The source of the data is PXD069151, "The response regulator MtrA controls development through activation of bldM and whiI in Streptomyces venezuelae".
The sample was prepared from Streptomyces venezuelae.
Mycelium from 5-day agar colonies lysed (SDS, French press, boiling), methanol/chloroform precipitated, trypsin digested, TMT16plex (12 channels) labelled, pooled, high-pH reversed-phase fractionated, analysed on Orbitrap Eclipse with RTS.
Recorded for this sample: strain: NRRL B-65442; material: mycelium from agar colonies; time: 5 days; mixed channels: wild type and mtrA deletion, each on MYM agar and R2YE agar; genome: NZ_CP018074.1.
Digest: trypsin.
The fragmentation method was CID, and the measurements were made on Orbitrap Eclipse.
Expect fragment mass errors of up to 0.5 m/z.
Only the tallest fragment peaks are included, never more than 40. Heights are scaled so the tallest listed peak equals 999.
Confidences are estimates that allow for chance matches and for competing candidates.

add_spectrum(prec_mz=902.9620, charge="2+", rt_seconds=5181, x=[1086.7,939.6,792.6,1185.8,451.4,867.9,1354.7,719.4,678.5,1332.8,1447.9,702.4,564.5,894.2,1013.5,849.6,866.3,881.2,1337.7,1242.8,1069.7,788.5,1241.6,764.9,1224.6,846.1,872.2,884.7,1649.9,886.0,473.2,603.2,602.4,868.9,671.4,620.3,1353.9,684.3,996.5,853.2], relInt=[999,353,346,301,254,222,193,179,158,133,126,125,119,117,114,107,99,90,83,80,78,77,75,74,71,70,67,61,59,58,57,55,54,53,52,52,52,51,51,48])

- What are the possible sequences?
  1) NDQDFVFFNNLK[TMTpro]: firm, 99%

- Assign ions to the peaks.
  y1 at 451.4, b4 at 473.2, y2 at 564.5, b5-H2O at 602.4, b5-NH3 at 603.2, b5 at 620.3, y3 at 678.5, b6-NH3 at 702.4, b6 at 719.4, y10++ at 788.5, y4 at 792.6, y11++ at 846.1, b7-NH3 at 849.6, parent-H2O++ at 894.2, y5 at 939.6, b8-NH3 at 996.5, b8 at 1013.5, y6-NH3 at 1069.7, y6 at 1086.7, y7 at 1185.8, b10-NH3 at 1224.6, b10 at 1241.6, y8 at 1332.8, b11-NH3 at 1337.7, b11 at 1354.7, y9 at 1447.9

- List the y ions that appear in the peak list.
  y1, y2, y3, y4, y5, y6, y7, y8, y9, y10 and y11.

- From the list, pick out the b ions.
  b4, b5, b6, b8, b10 and b11.